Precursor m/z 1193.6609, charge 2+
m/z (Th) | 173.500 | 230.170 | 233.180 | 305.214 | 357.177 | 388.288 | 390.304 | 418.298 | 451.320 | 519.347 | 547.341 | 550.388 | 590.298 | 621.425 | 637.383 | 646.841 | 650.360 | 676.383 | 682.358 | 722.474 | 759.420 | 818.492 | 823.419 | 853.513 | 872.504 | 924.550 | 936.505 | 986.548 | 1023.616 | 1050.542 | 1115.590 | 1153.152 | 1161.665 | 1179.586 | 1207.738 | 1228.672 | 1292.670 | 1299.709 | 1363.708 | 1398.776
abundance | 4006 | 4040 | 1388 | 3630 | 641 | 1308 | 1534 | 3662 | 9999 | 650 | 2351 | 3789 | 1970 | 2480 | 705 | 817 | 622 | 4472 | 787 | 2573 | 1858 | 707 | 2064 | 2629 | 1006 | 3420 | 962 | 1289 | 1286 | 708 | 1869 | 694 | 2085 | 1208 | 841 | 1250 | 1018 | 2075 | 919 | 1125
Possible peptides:
* (tmtpro)-LEEM(ox)INELAVAMTAVK(tmtpro)	confident
Calculated monoisotopic mass: 2385.3145 Da; Backbone bonds with an ion: 15 of 15; Residues whose order the peaks leave open: none
Ion assignments: y1 451.320, b3 676.383, y2 550.388, b1 418.298, whole tag 305.214, y6 924.550, y5 853.513, y4 722.474, y3 621.425, b2 547.341, p-CH4SO^2 1161.665, b9-CH4SO 1299.709, b4 823.419, b7-CH4SO 1115.590, b4-CH4SO 759.420, a1 390.304, b6-CH4SO 986.548, y7 1023.616, b8-CH4SO 1228.672, b7 1179.586, b10-CH4SO 1398.776, b8 1292.670, b5-CH4SO 872.504, b5 936.505, b9 1363.708, y9 1207.738, b6 1050.542, a2 519.347, int. INE 357.177

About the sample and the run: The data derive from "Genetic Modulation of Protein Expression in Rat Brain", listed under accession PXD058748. The sample analysed here came from Rattus norvegicus. The sample: material: whole brain. Peptides were generated by digestion with trypsin. Run on Orbitrap Fusion, fragmented with HCD.